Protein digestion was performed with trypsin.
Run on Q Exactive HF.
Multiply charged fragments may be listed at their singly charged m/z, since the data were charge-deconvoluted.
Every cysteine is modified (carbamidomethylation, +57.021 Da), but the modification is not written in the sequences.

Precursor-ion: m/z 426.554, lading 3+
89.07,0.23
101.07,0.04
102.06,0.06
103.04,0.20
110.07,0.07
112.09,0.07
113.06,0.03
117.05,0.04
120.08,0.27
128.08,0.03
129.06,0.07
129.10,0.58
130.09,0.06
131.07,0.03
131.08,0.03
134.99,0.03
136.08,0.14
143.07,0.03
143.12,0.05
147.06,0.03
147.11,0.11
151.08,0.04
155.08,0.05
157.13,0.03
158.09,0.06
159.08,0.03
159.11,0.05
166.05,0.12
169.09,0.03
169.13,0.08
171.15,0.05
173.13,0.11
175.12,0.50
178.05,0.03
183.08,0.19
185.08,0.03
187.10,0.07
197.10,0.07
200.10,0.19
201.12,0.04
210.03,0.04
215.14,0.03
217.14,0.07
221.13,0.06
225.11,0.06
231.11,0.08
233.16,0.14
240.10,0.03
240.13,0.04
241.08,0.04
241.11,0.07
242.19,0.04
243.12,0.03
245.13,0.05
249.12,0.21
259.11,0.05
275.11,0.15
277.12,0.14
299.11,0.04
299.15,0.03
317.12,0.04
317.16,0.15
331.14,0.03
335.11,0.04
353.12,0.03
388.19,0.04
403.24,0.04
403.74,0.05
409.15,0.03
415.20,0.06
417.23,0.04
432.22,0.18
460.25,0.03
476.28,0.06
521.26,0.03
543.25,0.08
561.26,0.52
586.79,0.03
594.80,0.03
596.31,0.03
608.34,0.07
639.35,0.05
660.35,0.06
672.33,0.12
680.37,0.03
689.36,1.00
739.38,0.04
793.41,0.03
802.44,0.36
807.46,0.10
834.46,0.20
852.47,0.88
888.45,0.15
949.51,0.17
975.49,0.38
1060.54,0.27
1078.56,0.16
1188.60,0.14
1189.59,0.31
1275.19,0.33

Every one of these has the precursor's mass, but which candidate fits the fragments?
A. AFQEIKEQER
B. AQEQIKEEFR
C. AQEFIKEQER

The answer is C, AQEFIKEQER. b and y ions matched in the spectrum: 5 for A, 4 for B and 8 for C.

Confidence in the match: 0.99
Ion assignments: [(101.07, "Q immonium"), (102.06, "E immonium"), (112.09, "R-NH3 immonium"), (120.08, "F immonium"), (158.09, "y1-NH3"), (175.12, "y1"), (183.08, "b2-NH3"), (200.10, "b2"), (432.22, "y3"), (543.25, "y4-H2O"), (561.26, "y4"), (594.80, "y9-H2O²⁺"), (672.33, "y5-NH3"), (689.36, "y5"), (802.44, "y6"), (949.51, "y7"), (1060.54, "y8-H2O"), (1078.56, "y8"), (1188.60, "y9-H2O"), (1189.59, "y9-NH3")]